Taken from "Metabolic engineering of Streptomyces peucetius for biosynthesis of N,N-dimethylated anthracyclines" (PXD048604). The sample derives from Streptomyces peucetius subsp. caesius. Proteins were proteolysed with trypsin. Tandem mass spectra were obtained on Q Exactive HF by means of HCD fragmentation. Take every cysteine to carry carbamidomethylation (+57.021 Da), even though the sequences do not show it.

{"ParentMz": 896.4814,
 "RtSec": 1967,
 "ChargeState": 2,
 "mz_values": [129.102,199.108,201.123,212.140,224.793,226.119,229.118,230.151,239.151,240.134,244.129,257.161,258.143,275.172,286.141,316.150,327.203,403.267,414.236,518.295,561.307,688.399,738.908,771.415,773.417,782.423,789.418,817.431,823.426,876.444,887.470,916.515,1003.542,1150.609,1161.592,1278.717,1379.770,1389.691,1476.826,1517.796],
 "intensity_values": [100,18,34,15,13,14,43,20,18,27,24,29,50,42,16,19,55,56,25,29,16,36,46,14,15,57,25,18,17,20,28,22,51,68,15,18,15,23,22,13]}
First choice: VESPTKFSVEGIDKQK (prob. 0.99)
Mods: none
Mass error: +3.8 ppm
Explained intensity: 94%
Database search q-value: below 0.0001
From protein: Large ribosomal subunit protein uL6 (rplF, A0ABY6IA43)
Position in protein: 126-141
Measured neutral mass: 1790.948 Da
Residues the ladder does not order: V1-E2
Ion assignments: 129.102 = y1-H2O | 1150.609 = y10 | 782.423 = y14^2+ | 403.267 = y3 | 327.203 = int. PTK | 1003.542 = y9 | 258.143 = y2-NH3 | 738.908 = y13^2+ | 229.118 = b2 | 275.172 = y2 | 688.399 = y6 | 201.123 = a2 | 257.161 = y2-H2O | 518.295 = y4 | 887.470 = precursor-H2O^2+ | 789.418 = b7 | 414.236 = int. SPTK | 244.129 = int. DK | 1389.691 = b13 | 1476.826 = y13 | 916.515 = y8 | 230.151 = int. TK | 876.444 = b8 | 316.150 = b3 | 817.431 = y7 | 199.108 = int. PT | 1278.717 = y11 | 823.426 = b15^2+ | 286.141 = int. SPT | 561.307 = int. PTKFS | 212.140 = int. TK-H2O | 773.417 = y14-H2O^2+ | 1379.770 = y12 | 1161.592 = b11 | 771.415 = b7-H2O | 1517.796 = b14